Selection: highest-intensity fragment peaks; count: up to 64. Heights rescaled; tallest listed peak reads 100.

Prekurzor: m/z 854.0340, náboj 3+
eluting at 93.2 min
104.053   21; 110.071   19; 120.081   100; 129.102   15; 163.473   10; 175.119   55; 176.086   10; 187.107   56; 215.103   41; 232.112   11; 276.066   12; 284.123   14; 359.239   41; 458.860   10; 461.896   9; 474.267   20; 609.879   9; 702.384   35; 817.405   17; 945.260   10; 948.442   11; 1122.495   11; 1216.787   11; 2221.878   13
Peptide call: DVLDC[Carbamidomethyl]VVDEMDFSSMDLDDALR
Conf.: probable
Mods: carbamidomethylation on C5
Elemental formula: C105H166N26O42S3
Precursor error: -0.5 ppm
Share of listed intensity explained: 73%
Bond coverage: 7 of 21
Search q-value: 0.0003
Precursor neutral mass: 2559.080 Da
Annotated peaks: imm M 104.05 | imm F 120.08 | y1 175.12 | a2 187.11 | b2 215.10 | internal DC[Carbamidomethyl] 276.07 | y3 359.24 | y4 474.27 | y6 702.38 | y7 817.41 | y8 948.44

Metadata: Species: Mus musculus. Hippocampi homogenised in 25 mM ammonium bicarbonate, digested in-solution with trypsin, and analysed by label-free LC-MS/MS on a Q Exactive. The sample: strain: C57BL/6J; material: hippocampus; time: 7 days after status epilepticus induction. Digestion of the proteins employed trypsin. Note that the instrument was Q Exactive.